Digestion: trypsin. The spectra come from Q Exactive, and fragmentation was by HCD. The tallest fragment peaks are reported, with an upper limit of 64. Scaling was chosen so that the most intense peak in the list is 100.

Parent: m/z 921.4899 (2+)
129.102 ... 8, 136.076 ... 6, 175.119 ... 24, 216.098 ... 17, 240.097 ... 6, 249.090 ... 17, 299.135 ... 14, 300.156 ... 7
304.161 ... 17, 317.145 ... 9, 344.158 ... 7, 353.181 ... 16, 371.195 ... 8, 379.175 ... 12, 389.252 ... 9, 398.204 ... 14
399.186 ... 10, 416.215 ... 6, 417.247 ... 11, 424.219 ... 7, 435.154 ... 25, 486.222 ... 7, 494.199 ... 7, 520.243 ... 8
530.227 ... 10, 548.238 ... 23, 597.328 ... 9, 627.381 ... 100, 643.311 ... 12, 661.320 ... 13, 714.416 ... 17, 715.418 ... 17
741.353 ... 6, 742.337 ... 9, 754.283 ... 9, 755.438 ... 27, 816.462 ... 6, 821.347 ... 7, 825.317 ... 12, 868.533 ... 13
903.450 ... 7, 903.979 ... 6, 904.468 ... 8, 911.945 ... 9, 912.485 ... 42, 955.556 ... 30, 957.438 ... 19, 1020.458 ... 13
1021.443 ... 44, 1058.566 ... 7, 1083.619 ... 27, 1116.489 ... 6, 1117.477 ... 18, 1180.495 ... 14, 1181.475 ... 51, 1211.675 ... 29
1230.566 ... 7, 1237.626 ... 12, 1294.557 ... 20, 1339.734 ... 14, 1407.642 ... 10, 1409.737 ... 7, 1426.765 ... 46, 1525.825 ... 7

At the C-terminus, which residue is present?
Arginine, i.e. R.

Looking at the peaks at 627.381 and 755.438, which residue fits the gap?
Observed 128.057, residue mass 128.059, matched to glutamine (Q).

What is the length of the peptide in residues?
It contains 16 residues.

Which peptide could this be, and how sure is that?
1) QSTVSQQQSLQPLLER (prob. 0.99)

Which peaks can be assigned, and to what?
175.119 y1; 216.098 b2; 299.135 b3-H2O; 304.161 y2; 317.145 b3; 344.158 SQQ internal; 398.204 b4-H2O; 399.186 b4-NH3; 416.215 b4; 417.247 y3; 486.222 b5-NH3; 627.381 y5; 741.353 b7-H2O; 742.337 b7-NH3; 755.438 y6; 912.485 p-H2O++; 955.556 y8; 1083.619 y9; 1211.675 y10; 1339.734 y11; 1409.737 y12-NH3; 1426.765 y12; 1525.825 y13

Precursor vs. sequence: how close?
The calculated m/z is 921.4894, so the error is +0.5 ppm.

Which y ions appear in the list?
y1, y2, y3, y5, y6, y8, y9, y10, y11, y12 and y13.